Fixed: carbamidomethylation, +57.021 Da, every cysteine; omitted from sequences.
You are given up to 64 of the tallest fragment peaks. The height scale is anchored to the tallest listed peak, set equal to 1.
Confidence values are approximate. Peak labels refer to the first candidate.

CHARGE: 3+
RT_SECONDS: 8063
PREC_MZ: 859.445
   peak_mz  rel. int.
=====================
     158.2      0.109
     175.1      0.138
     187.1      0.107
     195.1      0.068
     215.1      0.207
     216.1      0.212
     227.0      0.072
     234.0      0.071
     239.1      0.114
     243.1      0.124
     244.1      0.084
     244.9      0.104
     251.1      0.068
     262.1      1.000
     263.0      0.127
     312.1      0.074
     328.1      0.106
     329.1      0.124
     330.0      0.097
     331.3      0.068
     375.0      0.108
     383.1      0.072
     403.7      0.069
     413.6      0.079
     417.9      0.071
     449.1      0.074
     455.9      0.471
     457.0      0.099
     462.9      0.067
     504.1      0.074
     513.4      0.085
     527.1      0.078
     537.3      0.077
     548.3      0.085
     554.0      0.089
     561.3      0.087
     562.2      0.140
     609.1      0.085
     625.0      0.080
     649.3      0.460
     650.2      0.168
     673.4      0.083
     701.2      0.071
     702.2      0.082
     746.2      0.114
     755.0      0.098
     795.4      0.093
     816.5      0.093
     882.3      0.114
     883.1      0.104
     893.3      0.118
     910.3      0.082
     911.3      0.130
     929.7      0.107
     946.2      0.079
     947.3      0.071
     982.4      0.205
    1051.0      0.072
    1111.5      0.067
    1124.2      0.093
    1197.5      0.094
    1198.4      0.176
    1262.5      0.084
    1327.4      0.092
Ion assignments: 175.1 is y1; 262.1 is y2; 910.3 is y7; 455.9 is y7(2+); 513.4 is y8(2+); 816.5 is y14(2+); 929.7 is y16(2+); 1051.0 is y18(2+); 1124.2 is y19(2+); 216.1 is b2; 239.1 is b4(2+); 625.0 is b11(2+); 312.1 is b3-H2O
Proposed peptide: SKNFLELLGVFSESN[+0.9840]TRYIDSR
Est. probability: 0.85
Modifications: deamidation on N15 | Chemical formula: C114H178N30O38 | Monoisotopic mass: 2575.2918 Da | Matched intensity: 33% | Backbone bonds with an ion: 10 of 21 | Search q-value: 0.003

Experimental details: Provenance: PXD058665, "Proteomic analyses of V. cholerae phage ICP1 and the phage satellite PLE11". The study's record names Vibrio cholerae O1 biovar El Tor str. N16961 and Vibrio phage ICP1_2006_E. Recorded for this sample: strain: ICP1_2006_Dha_E deltaCRISPR deltacas2-3; material: purified ICP1 virions; genotype: PLE-negative host; treatment: infection with ICP1_2006_Dha_E deltaCRISPR deltacas2-3 at MOI 2.5. Proteins were proteolysed with trypsin. Acquired on Orbitrap Fusion Lumos with HCD. Fragment tolerance: 0.5 m/z.